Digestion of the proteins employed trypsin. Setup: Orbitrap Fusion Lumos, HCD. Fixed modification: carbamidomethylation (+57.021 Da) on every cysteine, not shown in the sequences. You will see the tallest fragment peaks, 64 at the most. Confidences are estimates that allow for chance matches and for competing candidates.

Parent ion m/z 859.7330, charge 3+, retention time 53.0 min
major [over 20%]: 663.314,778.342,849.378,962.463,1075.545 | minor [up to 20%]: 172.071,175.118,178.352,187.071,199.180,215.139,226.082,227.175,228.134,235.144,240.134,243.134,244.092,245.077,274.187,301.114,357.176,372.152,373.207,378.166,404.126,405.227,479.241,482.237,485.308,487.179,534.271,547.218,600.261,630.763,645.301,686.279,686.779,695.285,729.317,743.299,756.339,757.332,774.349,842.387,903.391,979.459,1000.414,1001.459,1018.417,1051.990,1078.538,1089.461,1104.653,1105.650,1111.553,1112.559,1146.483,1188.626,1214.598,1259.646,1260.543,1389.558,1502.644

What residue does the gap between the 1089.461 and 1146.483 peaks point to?
Difference 57.022, in line with glycine (G) (residue mass 57.021).

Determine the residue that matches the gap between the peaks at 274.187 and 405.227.
Taking the difference yields 131.040, in agreement with methionine (M), residue mass 131.040.

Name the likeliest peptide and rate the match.
  EKCENLEDAGNELILADEEMVR (confidence 99%)

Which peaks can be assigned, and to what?
y8 = 962.463, y7 = 849.378, y9 = 1075.545, y6 = 778.342, y5 = 663.314, y1 = 175.118, y10 = 1188.626, b12^2 = 695.285, y4 = 534.271, b12 = 1389.558, int(EN) = 244.092, b8 = 1018.417, y3 = 405.227, int(LI-28) = 199.180, b12-18^2 M+1 = 686.779, b6-18 = 756.339, int(LE) = 243.134, b12-18^2 = 686.279, b2-18 = 240.134, int(GNE) = 301.114, b6 = 774.349, b13 = 1502.644, b11^2 = 630.763, b7 = 903.391, int(NL) = 228.134, int(CEN) = 404.126, int(LI) = 227.175, b8-18 = 1000.414, y5-18 = 645.301, int(GN) = 172.071, int(DA) = 187.071, b10 = 1146.483, int(EN-18) = 226.082, int(ENL) = 357.176, y2 = 274.187, b9 = 1089.461, int(LE-28) = 215.139, int(ED) = 245.077, b4 = 547.218, int(AGNE) = 372.152

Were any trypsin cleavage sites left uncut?
1, after K2.